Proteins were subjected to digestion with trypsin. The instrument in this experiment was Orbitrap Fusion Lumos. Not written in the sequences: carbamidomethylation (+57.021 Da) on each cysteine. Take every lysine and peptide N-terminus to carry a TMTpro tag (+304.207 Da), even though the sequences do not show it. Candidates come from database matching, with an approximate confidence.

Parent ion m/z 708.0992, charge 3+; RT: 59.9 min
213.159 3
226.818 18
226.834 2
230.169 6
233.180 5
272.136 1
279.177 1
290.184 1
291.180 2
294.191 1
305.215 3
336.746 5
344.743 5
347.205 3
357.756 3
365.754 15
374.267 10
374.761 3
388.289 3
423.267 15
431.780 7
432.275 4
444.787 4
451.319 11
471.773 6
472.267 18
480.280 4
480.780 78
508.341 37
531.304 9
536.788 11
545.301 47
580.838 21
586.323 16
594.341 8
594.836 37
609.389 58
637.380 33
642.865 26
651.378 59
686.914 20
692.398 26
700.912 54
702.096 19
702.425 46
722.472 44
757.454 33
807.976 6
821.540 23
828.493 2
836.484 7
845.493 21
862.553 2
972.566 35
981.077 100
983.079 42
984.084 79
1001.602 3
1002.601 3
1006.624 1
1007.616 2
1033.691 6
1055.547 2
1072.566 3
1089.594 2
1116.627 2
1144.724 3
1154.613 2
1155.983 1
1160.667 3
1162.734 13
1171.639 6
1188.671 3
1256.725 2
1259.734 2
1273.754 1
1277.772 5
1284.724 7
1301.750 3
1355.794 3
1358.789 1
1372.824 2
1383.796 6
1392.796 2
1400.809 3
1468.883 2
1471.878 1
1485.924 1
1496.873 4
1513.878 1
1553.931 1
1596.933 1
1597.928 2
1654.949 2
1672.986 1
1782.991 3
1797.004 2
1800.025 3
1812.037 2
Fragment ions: 213.159 is int(VI), 272.136 is int(RD), 305.215 is tag ion, 365.754 is b3++, 423.267 is b4++, 451.319 is y1+, 471.773 is b5-H2O++, 472.267 is b5-NH3++, 480.780 is b5++, 508.341 is y2+, 536.788 is b6-NH3++, 545.301 is b6++, 586.323 is b7-NH3++, 594.836 is b7++, 609.389 is y3+, 642.865 is b8-NH3++, 651.378 is b8++, 692.398 is b9-NH3++, 700.912 is b9++, 702.096 is p-H2O+++, 702.425 is p-NH3+++, 722.472 is y4+, 757.454 is b10++, 807.976 is b11++, 821.540 is y5+, 828.493 is b4-NH3+, 836.484 is b12++, 1033.691 is y7+, 1072.566 is b6-NH3+, 1089.594 is b6+, 1144.724 is y8-H2O+, 1160.667 is a7+, 1162.734 is y8+, 1171.639 is b7-NH3+, 1188.671 is b7+, 1273.754 is a8+, 1277.772 is y9+, 1284.724 is b8-NH3+, 1301.750 is b8+, 1372.824 is a9+, 1383.796 is b9-NH3+, 1392.796 is y10+, 1400.809 is b9+, 1496.873 is b10-NH3+, 1596.933 is b11-H2O+, 1597.928 is b11-NH3+, 1654.949 is b12-NH3+
Proposed peptides:
1. IRRDDEVIVLTGK (confidence 0.99)
PTMs: only the fixed ones
Formula: C81[13C]14H166N22[15N]4O27
Monoisotopic mass: 2121.2767 Da
Error: -0.4 ppm
Intensity explained: 61%
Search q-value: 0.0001